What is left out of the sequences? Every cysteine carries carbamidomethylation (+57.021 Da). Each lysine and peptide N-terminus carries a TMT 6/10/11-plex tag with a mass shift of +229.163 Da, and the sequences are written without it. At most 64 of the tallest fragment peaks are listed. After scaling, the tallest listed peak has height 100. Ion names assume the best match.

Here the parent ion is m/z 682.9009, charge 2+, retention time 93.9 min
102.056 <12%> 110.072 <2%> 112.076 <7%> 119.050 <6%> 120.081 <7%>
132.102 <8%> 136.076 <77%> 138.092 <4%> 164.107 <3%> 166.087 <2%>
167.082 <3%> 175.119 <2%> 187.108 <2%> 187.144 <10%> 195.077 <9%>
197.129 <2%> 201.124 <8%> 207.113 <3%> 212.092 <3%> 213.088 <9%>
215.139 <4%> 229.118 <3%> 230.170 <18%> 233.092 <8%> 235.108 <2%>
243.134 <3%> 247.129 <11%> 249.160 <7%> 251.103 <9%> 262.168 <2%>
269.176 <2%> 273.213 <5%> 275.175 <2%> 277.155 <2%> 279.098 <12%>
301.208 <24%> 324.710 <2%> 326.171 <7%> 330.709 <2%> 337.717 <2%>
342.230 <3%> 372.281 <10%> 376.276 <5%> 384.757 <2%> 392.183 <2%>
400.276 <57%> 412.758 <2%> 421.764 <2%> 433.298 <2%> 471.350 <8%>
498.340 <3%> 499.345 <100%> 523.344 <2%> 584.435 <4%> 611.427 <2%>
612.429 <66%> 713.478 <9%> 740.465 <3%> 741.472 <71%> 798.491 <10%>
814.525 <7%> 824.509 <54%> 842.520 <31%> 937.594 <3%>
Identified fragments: 132.102 -> y1, 247.129 -> y2, 301.208 -> b1, 400.276 -> b2, 499.345 -> b3, 612.429 -> b4, 741.472 -> b5, 842.520 -> b6, 229.118 -> y2-H2O, 392.183 -> y3-H2O, 824.509 -> b6-H2O, 937.594 -> b7-H2O, 273.213 -> a1, 372.281 -> a2, 471.350 -> a3, 584.435 -> a4, 713.478 -> a5, 814.525 -> a6, 187.144 -> internal TL-CO, 197.129 -> internal TL-H2O, 215.139 -> internal TL, 243.134 -> internal LE, 249.160 -> internal LY-CO, 251.103 -> internal YD-CO, 277.155 -> internal LY, 279.098 -> internal YD, 102.056 -> imm(E), 136.076 -> imm(Y), 230.170 -> intact tag
Possible identities: {"AVVLETLYDL": 0.99}
Modifications: only the fixed ones | Calculated mass: 1363.7802 Da | Matched intensity: 82% | Species: Mus musculus | Measured neutral mass: 1363.787 Da | Cleavage: one end was not made by the enzyme | Order taken from the database: L7-Y8

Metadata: The biological source of the sample is Mus musculus. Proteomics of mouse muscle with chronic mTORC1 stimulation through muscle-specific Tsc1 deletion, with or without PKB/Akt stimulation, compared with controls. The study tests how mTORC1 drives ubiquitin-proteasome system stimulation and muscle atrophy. Sample conditions: material: skeletal muscle. enzyme=trypsin. Measured on Q Exactive HF.